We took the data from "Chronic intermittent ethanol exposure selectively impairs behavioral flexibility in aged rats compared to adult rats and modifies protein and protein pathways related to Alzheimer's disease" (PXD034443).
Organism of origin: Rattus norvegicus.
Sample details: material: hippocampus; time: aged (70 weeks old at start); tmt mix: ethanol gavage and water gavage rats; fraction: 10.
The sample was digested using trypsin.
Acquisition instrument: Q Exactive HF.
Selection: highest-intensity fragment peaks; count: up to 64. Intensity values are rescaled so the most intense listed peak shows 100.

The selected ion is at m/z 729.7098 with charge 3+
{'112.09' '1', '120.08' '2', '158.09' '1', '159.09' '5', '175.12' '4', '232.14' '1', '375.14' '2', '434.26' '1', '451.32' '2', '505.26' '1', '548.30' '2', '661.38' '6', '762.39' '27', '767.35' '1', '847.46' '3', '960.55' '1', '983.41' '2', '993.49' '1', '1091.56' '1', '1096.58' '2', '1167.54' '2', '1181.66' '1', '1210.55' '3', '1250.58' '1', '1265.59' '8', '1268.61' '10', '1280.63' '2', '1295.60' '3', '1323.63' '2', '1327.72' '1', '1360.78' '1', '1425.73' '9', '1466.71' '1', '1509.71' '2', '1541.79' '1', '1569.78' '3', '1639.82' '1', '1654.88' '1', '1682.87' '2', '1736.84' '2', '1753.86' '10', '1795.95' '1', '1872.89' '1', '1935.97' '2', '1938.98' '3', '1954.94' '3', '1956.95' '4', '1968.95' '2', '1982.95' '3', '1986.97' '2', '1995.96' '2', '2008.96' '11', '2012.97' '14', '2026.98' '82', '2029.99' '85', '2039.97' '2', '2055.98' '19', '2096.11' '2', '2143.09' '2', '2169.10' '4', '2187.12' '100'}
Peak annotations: none made
Top candidate: none found